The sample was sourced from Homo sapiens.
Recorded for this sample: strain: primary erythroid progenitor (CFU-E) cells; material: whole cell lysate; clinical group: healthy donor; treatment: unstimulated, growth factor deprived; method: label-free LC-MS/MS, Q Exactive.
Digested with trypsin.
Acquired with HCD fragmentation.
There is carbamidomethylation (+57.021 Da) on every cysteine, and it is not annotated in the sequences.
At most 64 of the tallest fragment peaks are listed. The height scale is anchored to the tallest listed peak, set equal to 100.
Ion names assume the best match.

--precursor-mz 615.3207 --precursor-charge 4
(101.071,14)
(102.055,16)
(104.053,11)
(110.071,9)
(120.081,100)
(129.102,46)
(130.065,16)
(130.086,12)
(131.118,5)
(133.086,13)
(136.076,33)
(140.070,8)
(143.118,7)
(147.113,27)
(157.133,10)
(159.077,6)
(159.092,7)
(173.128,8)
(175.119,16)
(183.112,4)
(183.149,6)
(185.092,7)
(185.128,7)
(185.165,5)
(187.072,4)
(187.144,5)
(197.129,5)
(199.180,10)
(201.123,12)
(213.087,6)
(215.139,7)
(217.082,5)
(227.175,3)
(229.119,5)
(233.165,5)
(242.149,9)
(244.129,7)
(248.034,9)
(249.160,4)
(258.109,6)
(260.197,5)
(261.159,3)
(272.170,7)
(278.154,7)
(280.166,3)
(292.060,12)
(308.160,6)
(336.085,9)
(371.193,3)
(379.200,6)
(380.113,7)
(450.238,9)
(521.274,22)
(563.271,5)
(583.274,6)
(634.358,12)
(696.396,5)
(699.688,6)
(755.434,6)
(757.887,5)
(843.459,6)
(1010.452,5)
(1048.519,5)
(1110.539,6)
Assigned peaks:
imm F: 120.081
y1-H2O: 129.102
imm Y: 136.076
y1: 147.113
y5: 521.274
a1: 102.055
imm Q: 101.071
y1-NH3: 130.086
y6: 634.358
imm M: 104.053
LA-CO internal: 157.133
IL-CO internal: 199.180
y4: 450.238
LQ internal: 242.149
LA internal: 185.128
y2: 278.154
AAT internal: 244.129
TL internal: 215.139
QE internal: 258.109
y3: 379.200
b5-H2O: 583.274
b2-H2O: 213.087
TL-H2O internal: 197.129
TL-CO internal: 187.144
LQE internal: 371.193
IL internal: 227.175
First choice: ETLQELYKEFKGDEILAATMK via the M+1 peak [0.90]
Chemical formula: C110H177N25O36S; Matched intensity: 61%; Backbone bonds with an ion: 6 of 20; From protein: RING-type E3 ubiquitin-protein ligase PPIL2 (PPIL2, Q13356); Stretches of unproven order: E1-I15